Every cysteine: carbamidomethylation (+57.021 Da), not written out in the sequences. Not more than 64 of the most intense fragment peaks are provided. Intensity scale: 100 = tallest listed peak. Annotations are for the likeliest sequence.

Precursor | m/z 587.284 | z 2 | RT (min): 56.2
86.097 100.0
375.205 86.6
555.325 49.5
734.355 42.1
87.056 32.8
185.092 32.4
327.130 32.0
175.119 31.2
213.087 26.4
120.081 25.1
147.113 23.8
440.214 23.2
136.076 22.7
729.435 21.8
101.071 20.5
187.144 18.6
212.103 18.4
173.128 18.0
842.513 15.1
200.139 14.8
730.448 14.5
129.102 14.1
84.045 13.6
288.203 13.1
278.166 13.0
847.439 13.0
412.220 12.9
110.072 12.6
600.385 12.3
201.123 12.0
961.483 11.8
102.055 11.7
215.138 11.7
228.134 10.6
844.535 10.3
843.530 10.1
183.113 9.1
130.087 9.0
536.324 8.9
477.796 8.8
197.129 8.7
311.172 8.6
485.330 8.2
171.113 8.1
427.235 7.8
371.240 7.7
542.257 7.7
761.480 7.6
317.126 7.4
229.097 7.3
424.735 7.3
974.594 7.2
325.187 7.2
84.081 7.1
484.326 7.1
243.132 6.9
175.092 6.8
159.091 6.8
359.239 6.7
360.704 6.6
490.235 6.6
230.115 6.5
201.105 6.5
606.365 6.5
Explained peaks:
86.097: imm. L/I
375.205: y(3)
734.355: y(6)
87.056: imm. N
185.092: a(2)
327.130: b(3)
213.087: b(2)
120.081: imm. F
147.113: y(1)
440.214: b(4)
212.103: internal-PN
200.139: internal-NL-CO
129.102: y(1)-H2O
847.439: y(7)
412.220: a(4)
961.483: y(8)
228.134: internal-NL
130.087: y(1)-NH3
325.187: internal-PNL
84.081: imm. K-NH3
490.235: y(4)
Peptide: DPNLFPDPMK (99%)
Mods: none | Molecular formula: C53H80N12O16S | Share of listed intensity explained: 52% | Protein match: Cytochrome P450 (PSYICH_LOCUS15436, A0A9P0DF42) | Position in protein: 407-416 | Order not shown by the fragments: D1-P2, F5-P6, P8-M9

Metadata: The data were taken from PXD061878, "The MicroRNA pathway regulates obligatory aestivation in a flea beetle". The sample was taken from Psylliodes chrysocephalus. The sample: material: whole body, adult females (pool of 4). The enzyme used for digestion was trypsin. Instrument: Q Exactive (fragmentation by HCD).